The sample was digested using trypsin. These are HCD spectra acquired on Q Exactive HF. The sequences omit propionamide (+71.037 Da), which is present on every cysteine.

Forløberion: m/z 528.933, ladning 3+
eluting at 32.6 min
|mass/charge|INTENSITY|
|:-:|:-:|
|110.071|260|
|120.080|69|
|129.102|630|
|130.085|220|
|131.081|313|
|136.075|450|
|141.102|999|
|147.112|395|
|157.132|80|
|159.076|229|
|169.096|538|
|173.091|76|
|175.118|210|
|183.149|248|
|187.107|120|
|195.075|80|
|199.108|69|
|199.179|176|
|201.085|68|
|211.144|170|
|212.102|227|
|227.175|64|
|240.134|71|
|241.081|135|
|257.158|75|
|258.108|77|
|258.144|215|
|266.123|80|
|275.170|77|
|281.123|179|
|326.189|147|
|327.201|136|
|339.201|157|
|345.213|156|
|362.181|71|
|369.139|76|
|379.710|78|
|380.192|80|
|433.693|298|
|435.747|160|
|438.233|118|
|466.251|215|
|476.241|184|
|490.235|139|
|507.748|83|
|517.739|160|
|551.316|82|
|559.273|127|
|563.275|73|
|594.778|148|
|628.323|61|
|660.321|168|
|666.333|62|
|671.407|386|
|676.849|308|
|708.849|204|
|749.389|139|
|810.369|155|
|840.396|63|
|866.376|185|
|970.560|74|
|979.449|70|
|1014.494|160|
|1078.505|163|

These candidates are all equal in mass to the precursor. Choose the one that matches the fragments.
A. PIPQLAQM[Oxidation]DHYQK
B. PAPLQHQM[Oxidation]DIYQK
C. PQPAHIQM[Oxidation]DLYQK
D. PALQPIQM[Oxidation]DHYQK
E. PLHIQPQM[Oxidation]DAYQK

B, peptide PAPLQHQM[Oxidation]DIYQK. Matched b and y ion counts: 4 for A, 8 for B, 6 for C, 6 for D and 4 for E.

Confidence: confident, 98%
Annotation: {"141.102": "a2", "129.102": "y1-H2O", "169.096": "b2", "136.075": "immonium Y", "147.112": "y1", "676.849": "y11-CH4SO^2+", "110.071": "immonium H", "130.085": "y1-NH3", "258.144": "y2-NH3", "708.849": "y11^2+", "660.321": "y10^2+", "517.739": "b9^2+", "1014.494": "y8-CH4SO", "339.201": "int(PLQ)", "594.778": "y9-H2O^2+", "438.233": "y3", "551.316": "y4", "275.170": "y2", "257.158": "y2-H2O", "628.323": "y10-CH4SO^2+"}